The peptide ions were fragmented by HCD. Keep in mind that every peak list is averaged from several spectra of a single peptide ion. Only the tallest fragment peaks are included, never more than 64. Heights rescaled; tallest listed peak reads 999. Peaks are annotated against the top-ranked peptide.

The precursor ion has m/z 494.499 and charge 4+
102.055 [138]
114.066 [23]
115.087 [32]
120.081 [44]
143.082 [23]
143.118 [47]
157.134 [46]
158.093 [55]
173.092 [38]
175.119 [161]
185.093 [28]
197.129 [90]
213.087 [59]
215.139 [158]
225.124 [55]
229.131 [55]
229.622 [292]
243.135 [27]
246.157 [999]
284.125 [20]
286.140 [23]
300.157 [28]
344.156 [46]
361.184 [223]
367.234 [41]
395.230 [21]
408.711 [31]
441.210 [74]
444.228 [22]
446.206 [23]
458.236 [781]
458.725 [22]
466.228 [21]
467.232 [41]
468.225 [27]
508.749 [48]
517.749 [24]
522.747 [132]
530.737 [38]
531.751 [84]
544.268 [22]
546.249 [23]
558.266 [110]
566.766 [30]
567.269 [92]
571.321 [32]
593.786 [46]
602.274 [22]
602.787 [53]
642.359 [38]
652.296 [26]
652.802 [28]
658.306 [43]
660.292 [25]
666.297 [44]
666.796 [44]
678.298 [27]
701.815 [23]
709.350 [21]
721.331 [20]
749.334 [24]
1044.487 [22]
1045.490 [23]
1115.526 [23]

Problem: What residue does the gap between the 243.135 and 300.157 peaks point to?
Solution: The peaks are 57.022 apart, matching glycine (G) with residue mass 57.021.

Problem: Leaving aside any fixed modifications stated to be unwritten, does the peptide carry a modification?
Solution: Yes, modified as follows: a sodium ion in place of a proton on D5.

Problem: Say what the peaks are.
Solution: y1 +R = 175.12; y2 +A = 246.16; y3 +D = 361.18; y4 +P = 458.24; y4^2 = 229.62; y5 +I = 571.32; y6 +A = 642.36; b2 +EL = 243.14; b3 +G = 300.16; y1-NH3 = 158.09; y2-NH3 = 229.13; y3-NH3 = 344.16; y4-NH3 = 441.21; b2-H2O = 225.12; b4-H2O = 395.23; b6-H2O = 660.29; b10-NH3 = 1045.49; a1 = 102.06; a2 = 215.14; internal AA-CO = 115.09; internal AA = 143.08; internal PD-CO = 185.09; internal PD = 213.09; internal PDA = 284.13

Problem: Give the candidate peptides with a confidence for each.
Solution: ELGLDQAIAEAAEAIPDAR, carrying a sodium ion in place of a proton (+21.982 Da) at an undetermined site
Estimated confidence: near certain
Not ruled out: none found

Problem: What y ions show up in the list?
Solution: y1, y2, y3, y4, y5 and y6.

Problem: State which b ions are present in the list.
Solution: b2 and b3.

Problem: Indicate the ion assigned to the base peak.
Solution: The peak at m/z 246.157 belongs to y2, i.e. the last 2 residues (AR), charge 1+.

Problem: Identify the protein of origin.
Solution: Protein phosphatase CheZ (cheZ, P0A9H9), residues 34 to 52.